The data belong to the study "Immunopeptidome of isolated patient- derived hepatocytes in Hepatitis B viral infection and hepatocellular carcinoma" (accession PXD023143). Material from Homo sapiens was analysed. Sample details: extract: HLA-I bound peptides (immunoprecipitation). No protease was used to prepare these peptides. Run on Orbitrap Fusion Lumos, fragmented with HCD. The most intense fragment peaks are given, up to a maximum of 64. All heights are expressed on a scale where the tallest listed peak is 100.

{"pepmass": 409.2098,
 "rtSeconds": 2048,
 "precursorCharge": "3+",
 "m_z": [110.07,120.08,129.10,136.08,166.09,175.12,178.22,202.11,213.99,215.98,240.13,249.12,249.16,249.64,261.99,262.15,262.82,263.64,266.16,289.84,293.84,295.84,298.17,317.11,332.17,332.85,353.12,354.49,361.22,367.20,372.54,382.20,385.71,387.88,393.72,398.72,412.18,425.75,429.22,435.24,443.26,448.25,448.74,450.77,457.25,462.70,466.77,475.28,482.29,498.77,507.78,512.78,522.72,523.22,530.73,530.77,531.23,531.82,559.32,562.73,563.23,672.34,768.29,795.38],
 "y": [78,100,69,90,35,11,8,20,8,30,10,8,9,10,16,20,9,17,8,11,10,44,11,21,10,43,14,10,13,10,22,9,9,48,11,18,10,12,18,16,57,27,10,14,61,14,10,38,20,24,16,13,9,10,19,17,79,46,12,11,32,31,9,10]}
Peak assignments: 166.09 y1 +F, 266.16 b2 +HK, 429.22 b3 +Y, 457.25 b7^2+, 530.77 b8^2+ +M(ox), 249.12 y2-CH4SO, 398.72 b6-H2O^2+, 448.25 b7-H2O^2+, 448.74 b7-NH3^2+, 387.88 prec-CH4SO^3+, 110.07 Imm-H, 120.08 Imm-F, 136.08 Imm-Y
Top hit: HKYRQTVM(ox)F
Estimated probability: 90%
Modified residues: oxidation on M8
Mass error: +0.2 ppm
Share of listed intensity explained: 34%
Cleavages seen: 4 of 8
Taxon: Homo sapiens